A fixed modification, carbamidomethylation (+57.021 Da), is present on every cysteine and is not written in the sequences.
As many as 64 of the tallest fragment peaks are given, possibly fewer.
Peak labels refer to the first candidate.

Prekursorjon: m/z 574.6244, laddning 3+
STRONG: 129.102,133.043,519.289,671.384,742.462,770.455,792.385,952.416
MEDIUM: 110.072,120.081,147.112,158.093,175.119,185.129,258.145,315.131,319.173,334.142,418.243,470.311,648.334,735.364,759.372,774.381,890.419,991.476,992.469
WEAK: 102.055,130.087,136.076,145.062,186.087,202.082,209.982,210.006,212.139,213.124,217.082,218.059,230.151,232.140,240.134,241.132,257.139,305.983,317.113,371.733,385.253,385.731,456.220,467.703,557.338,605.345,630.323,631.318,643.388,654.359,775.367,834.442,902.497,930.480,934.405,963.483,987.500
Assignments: 102.055 is E immonium, 133.043 is C(cam) immonium, 145.062 is internal GS, 158.093 is y1-NH3, 175.119 is y1, 202.082 is internal SN, 217.082 is internal SE, 218.059 is internal CG, 232.140 is y2, 241.132 is b2-NH3, 319.173 is y3, 385.731 is b7 2+, 418.243 is y4, 467.703 is y9-H2O 2+, 470.311 is b4, 519.289 is y5, 557.338 is b5, 630.323 is y6-H2O, 643.388 is a6, 648.334 is y6, 654.359 is b6-NH3, 671.384 is b6, 735.364 is y7, 742.462 is a7, 770.455 is b7, 774.381 is b15 2+, 775.367 is y8-NH3, 792.385 is y8, 930.480 is b8, 934.405 is y9-H2O, 952.416 is y9, 987.500 is b9
Candidates: {"TRVLSNVCGSETVSGR": "99%"}
Theoretical neutral mass: 1720.8526 Da; Mass error: -0.7 ppm; Matched intensity: 65%; Cleavages seen: 12 of 15; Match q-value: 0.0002; Protein match: Anaerobic ribonucleoside triphosphate reductase (nrdD, Q18CJ6); Species: Clostridioides difficile; Residues whose order the peaks leave open: T1-L4

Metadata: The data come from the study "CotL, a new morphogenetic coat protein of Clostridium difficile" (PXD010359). organism=Clostridioides difficile 630. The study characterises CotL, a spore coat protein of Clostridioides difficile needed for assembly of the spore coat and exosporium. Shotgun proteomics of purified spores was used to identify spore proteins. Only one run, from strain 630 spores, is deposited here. Proteins were proteolysed with trypsin. Run on Q Exactive HF, fragmented with HCD.